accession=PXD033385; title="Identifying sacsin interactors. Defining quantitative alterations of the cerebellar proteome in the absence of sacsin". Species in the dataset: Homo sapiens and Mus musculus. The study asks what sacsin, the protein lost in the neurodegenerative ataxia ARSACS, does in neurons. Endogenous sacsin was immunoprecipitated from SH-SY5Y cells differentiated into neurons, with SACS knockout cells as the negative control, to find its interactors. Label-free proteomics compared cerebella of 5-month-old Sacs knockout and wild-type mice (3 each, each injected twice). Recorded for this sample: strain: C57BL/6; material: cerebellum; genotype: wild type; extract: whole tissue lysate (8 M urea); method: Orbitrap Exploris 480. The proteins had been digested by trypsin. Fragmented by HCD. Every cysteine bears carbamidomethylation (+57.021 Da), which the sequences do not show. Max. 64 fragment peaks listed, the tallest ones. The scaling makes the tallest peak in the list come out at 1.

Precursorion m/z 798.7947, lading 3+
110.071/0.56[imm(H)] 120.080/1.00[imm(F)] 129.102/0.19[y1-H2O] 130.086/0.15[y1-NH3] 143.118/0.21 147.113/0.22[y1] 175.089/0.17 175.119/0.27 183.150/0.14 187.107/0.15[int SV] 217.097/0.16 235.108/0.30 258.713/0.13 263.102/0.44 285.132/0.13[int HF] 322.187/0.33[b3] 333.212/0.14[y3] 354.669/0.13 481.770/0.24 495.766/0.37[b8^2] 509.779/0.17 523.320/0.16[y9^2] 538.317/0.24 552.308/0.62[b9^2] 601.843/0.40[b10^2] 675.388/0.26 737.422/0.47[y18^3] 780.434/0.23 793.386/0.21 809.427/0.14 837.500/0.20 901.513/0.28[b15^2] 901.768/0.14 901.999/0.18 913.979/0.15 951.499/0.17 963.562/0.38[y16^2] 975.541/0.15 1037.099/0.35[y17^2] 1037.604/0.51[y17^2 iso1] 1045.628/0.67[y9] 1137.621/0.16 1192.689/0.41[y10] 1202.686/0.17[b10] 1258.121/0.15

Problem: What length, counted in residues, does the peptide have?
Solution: 20 residues long.

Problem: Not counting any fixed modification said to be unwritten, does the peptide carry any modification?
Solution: The answer is no.

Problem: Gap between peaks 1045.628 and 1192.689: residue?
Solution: Measured gap 147.061 versus residue mass 147.068: a match to phenylalanine (F).

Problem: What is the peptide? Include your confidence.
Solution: IAHFLDRHLVFPLLEFLSVK (secure, 99%)